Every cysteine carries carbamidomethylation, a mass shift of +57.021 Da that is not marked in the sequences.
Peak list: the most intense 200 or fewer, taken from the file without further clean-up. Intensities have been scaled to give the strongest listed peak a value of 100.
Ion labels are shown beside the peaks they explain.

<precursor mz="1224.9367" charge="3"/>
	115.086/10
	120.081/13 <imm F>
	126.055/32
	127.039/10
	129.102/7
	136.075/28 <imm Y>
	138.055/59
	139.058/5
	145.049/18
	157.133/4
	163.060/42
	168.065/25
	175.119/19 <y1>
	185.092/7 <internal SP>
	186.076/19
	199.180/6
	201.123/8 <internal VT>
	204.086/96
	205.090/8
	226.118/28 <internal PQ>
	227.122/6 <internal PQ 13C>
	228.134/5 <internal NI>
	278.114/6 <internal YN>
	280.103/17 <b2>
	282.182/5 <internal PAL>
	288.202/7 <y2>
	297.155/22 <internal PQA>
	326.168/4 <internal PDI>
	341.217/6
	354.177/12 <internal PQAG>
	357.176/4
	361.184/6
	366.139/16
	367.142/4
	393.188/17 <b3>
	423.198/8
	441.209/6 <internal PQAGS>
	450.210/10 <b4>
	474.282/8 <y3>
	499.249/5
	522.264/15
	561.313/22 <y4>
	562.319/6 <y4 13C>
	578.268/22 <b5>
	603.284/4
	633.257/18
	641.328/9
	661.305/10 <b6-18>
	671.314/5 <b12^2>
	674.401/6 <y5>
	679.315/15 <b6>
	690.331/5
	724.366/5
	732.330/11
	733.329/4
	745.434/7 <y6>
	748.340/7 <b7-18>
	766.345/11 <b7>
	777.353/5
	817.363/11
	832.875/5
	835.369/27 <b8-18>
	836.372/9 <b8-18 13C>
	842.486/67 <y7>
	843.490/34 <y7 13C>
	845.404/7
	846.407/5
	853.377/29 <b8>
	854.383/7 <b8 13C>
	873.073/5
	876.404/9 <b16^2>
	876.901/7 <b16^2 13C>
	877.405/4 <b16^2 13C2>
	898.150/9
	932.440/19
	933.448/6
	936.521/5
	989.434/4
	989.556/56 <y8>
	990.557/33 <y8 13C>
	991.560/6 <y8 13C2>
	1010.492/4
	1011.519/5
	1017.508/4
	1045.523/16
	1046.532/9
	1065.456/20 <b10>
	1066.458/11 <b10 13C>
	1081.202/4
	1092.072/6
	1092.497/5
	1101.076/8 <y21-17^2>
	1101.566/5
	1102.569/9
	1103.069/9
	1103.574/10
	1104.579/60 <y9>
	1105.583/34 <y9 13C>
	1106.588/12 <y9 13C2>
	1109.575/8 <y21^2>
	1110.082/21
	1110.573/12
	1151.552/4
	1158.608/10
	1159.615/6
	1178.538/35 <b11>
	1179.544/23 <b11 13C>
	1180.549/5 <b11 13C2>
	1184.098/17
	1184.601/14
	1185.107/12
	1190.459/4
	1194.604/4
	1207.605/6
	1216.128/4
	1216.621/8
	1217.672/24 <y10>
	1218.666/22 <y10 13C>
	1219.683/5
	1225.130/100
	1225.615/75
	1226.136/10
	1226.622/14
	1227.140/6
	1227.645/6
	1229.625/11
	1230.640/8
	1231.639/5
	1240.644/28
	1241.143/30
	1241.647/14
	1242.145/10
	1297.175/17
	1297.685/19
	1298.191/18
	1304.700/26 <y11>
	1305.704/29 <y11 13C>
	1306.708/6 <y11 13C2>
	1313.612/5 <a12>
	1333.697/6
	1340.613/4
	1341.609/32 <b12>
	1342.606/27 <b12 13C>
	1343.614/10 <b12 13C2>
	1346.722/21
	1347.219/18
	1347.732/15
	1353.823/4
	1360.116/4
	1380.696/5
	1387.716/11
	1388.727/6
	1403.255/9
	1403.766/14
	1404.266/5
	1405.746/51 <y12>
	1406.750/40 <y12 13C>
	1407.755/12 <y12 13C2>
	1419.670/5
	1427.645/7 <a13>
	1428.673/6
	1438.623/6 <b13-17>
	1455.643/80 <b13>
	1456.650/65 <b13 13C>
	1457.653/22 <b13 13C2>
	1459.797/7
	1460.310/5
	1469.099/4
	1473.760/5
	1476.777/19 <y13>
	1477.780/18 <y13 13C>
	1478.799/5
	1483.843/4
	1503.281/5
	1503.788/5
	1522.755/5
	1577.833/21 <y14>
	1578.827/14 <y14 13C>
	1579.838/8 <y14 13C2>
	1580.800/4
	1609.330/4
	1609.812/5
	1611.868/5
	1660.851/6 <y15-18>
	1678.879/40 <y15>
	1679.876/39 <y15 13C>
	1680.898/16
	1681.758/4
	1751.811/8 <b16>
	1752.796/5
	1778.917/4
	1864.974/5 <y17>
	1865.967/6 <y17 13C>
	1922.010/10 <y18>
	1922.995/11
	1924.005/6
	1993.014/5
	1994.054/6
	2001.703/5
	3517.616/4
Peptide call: [+27.9949]-HNIGQTSSPDIYNPQAGSVTTATSLDFPALSWLR - weak

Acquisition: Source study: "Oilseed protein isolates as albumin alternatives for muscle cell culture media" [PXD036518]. Conditions of this sample: organism: Glycine max; material: soybean protein isolate; extract: alkaline extraction, acid precipitation, soluble at pH 7.2, ultrafiltration 3 kDa. Proteolytic enzyme: trypsin. Fragmentation: HCD; instrument: Orbitrap Exploris 480.